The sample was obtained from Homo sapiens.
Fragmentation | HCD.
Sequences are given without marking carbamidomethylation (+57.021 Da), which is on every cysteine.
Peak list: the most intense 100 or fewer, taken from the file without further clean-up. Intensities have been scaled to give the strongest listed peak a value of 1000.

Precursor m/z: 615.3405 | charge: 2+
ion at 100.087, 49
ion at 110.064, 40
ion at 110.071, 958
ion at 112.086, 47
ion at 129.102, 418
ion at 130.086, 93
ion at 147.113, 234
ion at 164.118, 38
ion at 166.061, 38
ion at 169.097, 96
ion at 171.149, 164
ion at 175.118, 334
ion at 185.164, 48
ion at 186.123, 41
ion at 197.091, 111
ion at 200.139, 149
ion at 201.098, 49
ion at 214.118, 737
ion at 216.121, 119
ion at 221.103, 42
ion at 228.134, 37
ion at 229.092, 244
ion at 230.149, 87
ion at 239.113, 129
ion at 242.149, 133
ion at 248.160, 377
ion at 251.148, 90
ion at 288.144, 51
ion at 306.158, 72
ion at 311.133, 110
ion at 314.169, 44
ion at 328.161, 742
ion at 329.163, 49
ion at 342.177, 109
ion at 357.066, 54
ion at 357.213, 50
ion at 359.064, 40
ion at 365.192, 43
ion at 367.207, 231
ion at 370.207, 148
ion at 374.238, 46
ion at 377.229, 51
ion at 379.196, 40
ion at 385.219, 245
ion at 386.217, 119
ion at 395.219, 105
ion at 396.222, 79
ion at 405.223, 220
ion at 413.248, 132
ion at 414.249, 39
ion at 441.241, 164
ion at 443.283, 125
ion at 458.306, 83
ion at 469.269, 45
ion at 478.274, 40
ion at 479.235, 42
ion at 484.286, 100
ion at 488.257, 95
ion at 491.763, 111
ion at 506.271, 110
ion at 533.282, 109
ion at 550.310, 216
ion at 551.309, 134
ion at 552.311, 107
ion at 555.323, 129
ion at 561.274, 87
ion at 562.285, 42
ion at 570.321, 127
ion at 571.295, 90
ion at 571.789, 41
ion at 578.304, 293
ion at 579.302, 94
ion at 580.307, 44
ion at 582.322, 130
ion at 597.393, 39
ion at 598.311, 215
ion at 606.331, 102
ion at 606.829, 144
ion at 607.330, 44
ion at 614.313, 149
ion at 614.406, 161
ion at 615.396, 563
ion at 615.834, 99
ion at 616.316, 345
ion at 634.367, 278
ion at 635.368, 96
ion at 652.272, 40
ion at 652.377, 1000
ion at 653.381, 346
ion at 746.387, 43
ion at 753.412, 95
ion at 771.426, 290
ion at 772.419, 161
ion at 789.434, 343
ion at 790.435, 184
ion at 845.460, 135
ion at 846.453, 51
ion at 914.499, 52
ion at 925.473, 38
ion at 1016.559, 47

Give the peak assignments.
y(1) +K	147.113
y(2) +T	248.160
y(3) +H	385.219
y(4) +V	484.286
y(5) +A	555.323
y(6) +P	652.377
y(7) +H	789.434
y(7)^2	395.219
y(9) +NI	1016.559
b(2) +VN	214.118
b(3) +N	328.161
b(4) +I	441.241
b(5) +H	578.304
b(7) +PA	746.387
b(8) +V	845.460
b(9)^2 +H	491.763
y(1)-18	129.102
y(1)-17	130.086
y(2)-18	230.149
y(3)-18	367.207
y(6)-18	634.367
y(7)-18	771.426
b(2)-17	197.091
b(3)-17	311.133
b(5)-17	561.274
b(10)-18^2	533.282
a(2)	186.123
a(4)	413.248
a(5)	550.310
p-18^2	606.331
p-17^2	606.829
internal PA	169.097
internal NI-28	200.139
internal NN-28	201.098
internal HT-18	221.103
internal NI	228.134
internal NN	229.092
internal HT	239.113
internal IH	251.148
internal HPA	306.158
internal NNI	342.177
internal NIH	365.192
internal HPAV	405.223
internal NNIH	479.235
internal PAVHT	506.271
immonium H	110.071
b(3) isotope	329.163
a(4) isotope	414.249
a(5) isotope	551.309
b(5) isotope	579.302
b(5) 2nd isotope	580.307
p-17^2 isotope	607.330
y(6)-18 isotope	635.368
y(6) isotope	653.381
y(7) isotope	790.435

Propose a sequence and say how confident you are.
VNNIHPAVHTK (very high)

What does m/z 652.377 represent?
That's y(6) at m/z 652.377, in other words the last 6 residues (PAVHTK), charge 1+.

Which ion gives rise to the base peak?
The ion y(6) gives the peak at m/z 652.377; it corresponds to the last 6 residues (PAVHTK), charge 1+.

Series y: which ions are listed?
y1, y2, y3, y4, y5, y6, y7 and y9.